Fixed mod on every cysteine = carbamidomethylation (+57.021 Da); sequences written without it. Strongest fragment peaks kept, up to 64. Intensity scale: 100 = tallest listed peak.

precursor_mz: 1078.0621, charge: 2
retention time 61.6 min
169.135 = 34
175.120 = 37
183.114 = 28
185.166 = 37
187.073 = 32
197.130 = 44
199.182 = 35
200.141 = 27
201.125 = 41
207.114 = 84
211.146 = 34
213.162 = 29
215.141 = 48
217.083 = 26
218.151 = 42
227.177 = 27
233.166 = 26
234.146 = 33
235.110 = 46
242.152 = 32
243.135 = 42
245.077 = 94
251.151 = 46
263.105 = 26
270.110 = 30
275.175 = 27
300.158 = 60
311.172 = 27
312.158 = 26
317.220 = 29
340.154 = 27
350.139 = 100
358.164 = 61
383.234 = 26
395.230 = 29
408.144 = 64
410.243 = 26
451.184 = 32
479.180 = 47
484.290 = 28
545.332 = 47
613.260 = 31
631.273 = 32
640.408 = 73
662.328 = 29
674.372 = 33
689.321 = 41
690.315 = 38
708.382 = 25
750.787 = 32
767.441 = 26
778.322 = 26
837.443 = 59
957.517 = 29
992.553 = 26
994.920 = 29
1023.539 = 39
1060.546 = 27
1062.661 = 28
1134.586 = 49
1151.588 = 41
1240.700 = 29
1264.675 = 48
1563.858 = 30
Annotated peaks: 218.151 is y(2); 317.220 is y(3); 545.332 is y(5); 674.372 is y(6); 837.443 is y(7); 1023.539 is y(9); 1151.588 is y(10); 1264.675 is y(11); 235.110 is b(2); 350.139 is b(3); 479.180 is b(4); 778.322 is b(7); 200.141 is y(2)-H2O; 201.125 is y(2)-NH3; 1134.586 is y(10)-NH3; 631.273 is b(6)-H2O; 207.114 is a(2); 451.184 is a(4); 300.158 is internal ELG; 340.154 is internal DEL-H2O; 358.164 is internal DEL; 408.144 is internal YED
Peptide candidates:
1. SFDELGEIIQSVYEDLVAK, confident, 99%
Chemical formula: C97H151N21O34
Theoretical neutral mass: 2154.0732 Da
Share of listed intensity explained: 42%
Protein's organism: Rattus norvegicus
Precursor neutral mass: 2154.110 Da

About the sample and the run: The study covers Rattus norvegicus and Cavia porcellus. Sample conditions: run type: fraction series; material: cochlea (whole tissue); health: healthy; extract: SDS-PAGE in-gel trypsin digest; fraction: gel slice 2. Digestion of the proteins employed trypsin. Acquired on Q Exactive with HCD.